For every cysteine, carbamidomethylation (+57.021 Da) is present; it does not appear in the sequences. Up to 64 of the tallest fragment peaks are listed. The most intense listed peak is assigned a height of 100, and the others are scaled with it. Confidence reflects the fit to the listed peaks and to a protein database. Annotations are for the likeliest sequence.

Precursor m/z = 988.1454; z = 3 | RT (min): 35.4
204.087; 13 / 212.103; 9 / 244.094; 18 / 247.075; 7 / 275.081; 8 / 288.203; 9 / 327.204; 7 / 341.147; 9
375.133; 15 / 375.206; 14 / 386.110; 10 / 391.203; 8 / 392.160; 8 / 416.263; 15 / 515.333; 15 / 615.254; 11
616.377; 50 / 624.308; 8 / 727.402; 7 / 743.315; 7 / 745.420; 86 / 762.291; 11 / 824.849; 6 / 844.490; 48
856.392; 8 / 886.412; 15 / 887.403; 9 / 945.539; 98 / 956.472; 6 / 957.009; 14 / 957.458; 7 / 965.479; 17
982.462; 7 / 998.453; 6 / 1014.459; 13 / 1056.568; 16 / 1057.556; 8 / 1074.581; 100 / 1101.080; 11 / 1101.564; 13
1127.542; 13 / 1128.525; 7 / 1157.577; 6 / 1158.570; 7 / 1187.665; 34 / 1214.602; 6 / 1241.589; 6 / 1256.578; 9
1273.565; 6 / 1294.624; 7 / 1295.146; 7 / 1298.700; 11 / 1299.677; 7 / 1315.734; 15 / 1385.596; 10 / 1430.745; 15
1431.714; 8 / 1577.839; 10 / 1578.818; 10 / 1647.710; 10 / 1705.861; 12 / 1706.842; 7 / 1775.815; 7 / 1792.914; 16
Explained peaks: 288.203 = y2, 416.263 = y3, 515.333 = y4, 616.377 = y5, 745.420 = y6, 844.490 = y7, 945.539 = y8, 1074.581 = y9, 1187.665 = y10, 1315.734 = y11, 1430.745 = y12, 1577.839 = y13, 1705.861 = y15, 1792.914 = y16, 965.479 = y17++, 1101.080 = y20++, 247.075 = b2, 375.133 = b3, 762.291 = b6, 1385.596 = b13, 1647.710 = b15, 727.402 = y6-H2O, 1056.568 = y9-H2O, 1057.556 = y9-NH3, 1298.700 = y11-NH3, 956.472 = y17-H2O++, 982.462 = p-NH3+++, 244.094 = int(DQ), 275.081 = int(CN)
Proposed sequence: MDQCNLGTIHSGAFDQLETVETVQIR (high)
Modifications: only the fixed ones | Elemental formula: C124H200N36O44S2 | Error: +6.2 ppm | Share of listed intensity explained: 69% | Source protein: Leucine Rich repeat-containing domain protein (M513_03525, A0A085NP80) | Location: 242-267 | Taxon: Trichuris suis

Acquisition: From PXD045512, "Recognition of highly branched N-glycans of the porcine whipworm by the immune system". The sample comes from Trichuris suis. Proteins were proteolysed with trypsin. The instrument used was Q Exactive.